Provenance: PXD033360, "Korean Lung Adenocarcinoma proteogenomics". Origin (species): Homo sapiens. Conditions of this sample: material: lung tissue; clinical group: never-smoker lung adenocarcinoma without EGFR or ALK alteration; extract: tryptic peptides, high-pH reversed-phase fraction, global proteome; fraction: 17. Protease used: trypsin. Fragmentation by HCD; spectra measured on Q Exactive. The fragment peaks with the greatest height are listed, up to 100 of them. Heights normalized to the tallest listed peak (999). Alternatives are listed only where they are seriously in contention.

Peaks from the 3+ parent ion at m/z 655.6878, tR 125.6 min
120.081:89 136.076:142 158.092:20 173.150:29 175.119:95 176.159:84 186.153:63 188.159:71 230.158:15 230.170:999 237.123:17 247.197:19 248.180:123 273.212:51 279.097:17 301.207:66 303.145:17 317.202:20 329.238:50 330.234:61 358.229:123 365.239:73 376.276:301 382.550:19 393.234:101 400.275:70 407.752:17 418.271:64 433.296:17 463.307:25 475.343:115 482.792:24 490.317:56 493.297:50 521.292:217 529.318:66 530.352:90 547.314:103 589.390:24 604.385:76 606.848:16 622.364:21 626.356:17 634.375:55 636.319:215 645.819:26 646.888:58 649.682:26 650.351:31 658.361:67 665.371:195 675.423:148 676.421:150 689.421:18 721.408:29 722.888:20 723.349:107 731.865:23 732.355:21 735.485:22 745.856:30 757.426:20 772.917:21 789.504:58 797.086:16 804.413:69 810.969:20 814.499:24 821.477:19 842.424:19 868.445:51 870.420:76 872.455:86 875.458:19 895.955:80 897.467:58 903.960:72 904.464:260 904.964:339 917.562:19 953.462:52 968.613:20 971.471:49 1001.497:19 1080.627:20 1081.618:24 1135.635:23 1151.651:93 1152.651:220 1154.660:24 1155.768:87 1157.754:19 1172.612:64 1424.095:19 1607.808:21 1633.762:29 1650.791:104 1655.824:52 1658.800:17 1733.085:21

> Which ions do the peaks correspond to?
376.276 y1 +K(+229.16)
475.343 y2 +V
604.385 y3 +E
675.423 y4 +A
665.371 y9²⁺
722.888 y10²⁺ +D
1607.808 y11 +Y
804.413 y11²⁺
358.229 b1 +(+229.16)-Q
521.292 b2 +Y
636.319 b3 +D
723.349 b4 +S
870.420 b5 +F
971.471 b6 +T
645.819 b8²⁺ +YR
745.856 b10²⁺ +AE
814.499 y5-NH3
407.752 y5-NH3²⁺
953.462 b6-H2O
330.234 a1
493.297 a2
842.424 a5
649.682 p-H2O³⁺
120.081 immonium F
136.076 immonium Y
230.170 whole tag

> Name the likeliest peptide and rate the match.
(+229.16)-QYDSFTYRAEVK(+229.16), very high, 99%

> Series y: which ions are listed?
y1, y2, y3, y4, y9, y10 and y11.

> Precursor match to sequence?
The m/z calculates to 655.6876, so the error is +0.3 ppm.

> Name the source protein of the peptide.
Transmembrane emp24 domain-containing protein 3 (TMED3, Q9Y3Q3), residues 84 to 95.

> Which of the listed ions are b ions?
b1, b2, b3, b4, b5, b6, b8 and b10.